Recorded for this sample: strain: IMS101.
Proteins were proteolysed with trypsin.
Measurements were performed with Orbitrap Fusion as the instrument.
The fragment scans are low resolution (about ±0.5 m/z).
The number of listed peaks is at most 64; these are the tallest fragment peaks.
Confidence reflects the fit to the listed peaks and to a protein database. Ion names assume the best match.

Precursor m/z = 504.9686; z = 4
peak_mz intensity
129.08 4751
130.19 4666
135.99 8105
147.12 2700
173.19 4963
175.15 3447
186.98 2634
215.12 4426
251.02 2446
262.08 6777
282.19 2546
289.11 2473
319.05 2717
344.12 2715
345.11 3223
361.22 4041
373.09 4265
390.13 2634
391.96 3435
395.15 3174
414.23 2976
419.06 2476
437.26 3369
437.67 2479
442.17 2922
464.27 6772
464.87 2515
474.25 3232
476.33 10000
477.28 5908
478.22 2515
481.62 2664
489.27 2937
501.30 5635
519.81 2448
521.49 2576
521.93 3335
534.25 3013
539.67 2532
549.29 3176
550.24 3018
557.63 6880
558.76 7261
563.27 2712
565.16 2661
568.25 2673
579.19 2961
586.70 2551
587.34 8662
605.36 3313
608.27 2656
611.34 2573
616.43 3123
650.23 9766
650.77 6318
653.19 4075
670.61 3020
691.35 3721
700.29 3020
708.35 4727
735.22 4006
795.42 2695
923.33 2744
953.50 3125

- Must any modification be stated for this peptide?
  No, none to report.

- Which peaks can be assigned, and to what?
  {"y4": 476.33, "b12 2+": 650.23, "y2": 262.08, "y3": 361.22, "y1": 175.15, "y5": 605.36, "b10 2+": 549.29, "b4": 395.15, "y3-NH3": 344.12, "b2": 186.98, "y16 3+": 611.34}

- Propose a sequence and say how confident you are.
  ADAHDFDSHTSDLEDVSR, confident, 99%

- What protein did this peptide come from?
  Photosystem I P700 chlorophyll a apoprotein A1 (psaA, Q10VT7), residues 53 to 70.

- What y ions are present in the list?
  y1, y2, y3, y4, y5 and y16.